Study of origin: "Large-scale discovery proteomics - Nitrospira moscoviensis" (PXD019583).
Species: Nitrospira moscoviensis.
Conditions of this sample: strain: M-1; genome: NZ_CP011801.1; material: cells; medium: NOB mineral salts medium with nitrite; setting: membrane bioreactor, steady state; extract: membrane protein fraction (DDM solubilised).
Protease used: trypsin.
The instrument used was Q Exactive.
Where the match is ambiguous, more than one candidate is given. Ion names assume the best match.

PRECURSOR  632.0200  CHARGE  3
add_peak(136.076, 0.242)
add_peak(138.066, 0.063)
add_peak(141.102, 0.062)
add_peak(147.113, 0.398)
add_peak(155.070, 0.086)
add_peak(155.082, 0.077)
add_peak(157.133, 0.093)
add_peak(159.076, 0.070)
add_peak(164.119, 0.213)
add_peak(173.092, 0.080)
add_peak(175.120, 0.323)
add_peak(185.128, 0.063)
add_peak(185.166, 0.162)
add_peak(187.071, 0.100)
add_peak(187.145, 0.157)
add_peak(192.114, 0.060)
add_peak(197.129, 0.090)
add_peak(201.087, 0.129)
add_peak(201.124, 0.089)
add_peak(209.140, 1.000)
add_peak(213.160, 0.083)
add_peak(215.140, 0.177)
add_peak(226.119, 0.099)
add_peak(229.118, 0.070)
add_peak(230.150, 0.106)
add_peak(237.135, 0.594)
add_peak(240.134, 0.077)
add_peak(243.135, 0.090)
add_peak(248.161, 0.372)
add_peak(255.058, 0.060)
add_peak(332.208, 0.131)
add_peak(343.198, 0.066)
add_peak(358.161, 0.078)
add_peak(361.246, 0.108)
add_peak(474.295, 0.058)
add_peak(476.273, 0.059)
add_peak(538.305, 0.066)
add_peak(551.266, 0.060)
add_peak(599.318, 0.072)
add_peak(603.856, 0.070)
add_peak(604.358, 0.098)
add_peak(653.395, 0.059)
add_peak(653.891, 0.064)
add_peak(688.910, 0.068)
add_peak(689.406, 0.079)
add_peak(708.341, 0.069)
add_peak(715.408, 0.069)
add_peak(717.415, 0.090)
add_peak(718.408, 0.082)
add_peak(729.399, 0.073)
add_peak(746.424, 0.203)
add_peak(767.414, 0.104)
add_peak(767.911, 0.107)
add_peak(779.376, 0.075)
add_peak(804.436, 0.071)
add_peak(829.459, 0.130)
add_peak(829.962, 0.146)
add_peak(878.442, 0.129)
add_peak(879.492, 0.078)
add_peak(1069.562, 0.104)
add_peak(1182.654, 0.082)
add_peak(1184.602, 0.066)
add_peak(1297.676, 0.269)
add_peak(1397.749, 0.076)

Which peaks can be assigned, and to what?
* 147.11 = y1
* 248.16 = y2
* 361.25 = y3
* 476.27 = y4
* 715.41 = y13++
* 829.46 = y15++
* 237.14 = b2
* 538.31 = b10++
* 767.41 = b14++
* 230.15 = y2-H2O
* 332.21 = b3-H2O
* 209.14 = a2
* 358.16 = int LED
* 767.91 = b14++ M+1
* 829.96 = y15++ M+1

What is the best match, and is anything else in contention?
{"HVLDALRGNVTLEDLTK": "99%"}

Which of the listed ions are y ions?
y1, y2, y3, y4, y13 and y15.

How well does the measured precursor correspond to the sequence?
From the calculated m/z, 632.0179, an error of +3.3 ppm follows.

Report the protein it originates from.
Putative Tn7-like transposition protein C (NITMOv2_0118, A0A0K2G6J0), residues 394 to 410.

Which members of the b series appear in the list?
b2, b10 and b14.